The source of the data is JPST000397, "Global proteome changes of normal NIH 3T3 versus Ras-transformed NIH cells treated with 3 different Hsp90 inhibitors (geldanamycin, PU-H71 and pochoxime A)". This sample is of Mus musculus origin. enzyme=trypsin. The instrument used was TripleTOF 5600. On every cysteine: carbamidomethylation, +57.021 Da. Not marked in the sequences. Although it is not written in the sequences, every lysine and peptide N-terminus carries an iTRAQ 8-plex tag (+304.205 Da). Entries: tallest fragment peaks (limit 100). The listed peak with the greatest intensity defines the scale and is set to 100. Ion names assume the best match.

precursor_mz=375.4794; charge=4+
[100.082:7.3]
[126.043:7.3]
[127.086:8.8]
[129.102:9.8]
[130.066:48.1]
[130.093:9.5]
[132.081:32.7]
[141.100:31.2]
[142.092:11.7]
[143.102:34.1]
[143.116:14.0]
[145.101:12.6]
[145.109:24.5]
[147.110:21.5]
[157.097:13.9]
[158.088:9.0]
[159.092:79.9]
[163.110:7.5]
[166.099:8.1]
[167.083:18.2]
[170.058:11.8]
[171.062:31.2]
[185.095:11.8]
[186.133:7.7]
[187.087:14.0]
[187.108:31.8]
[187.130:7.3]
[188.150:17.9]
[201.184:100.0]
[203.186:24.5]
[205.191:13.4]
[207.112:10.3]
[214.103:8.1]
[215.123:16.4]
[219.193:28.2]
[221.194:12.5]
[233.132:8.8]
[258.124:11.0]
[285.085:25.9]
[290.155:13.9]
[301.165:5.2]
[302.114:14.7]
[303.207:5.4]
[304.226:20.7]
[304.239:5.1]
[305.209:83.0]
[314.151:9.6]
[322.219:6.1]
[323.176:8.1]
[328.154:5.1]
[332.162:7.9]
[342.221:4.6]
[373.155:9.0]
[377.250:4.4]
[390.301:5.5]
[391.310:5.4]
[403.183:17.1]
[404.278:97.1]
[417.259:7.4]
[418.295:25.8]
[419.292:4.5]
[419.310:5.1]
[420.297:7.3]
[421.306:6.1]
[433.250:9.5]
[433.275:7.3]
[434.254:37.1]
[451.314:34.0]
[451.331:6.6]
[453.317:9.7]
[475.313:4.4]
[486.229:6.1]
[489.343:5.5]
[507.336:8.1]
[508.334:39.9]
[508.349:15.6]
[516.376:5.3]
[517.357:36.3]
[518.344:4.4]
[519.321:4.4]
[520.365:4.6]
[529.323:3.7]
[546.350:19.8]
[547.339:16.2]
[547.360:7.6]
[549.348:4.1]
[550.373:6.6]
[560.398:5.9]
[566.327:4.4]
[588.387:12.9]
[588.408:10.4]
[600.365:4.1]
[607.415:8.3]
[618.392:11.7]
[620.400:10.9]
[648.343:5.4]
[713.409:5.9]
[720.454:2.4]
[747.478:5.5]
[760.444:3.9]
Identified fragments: 451.31: y1+, 508.33: y2+, 434.25: b1+, 547.34: b2+, 529.32: b2-H2O+, 713.41: b4-H2O+
Rank 1: ELPSFLGK
Conf.: 0.90
Precursor mass error: -8.8 ppm; Intensity explained: 9%; Taxon: Mus musculus; Neutral mass: 1497.888 Da; Order not shown by the fragments: P3-L6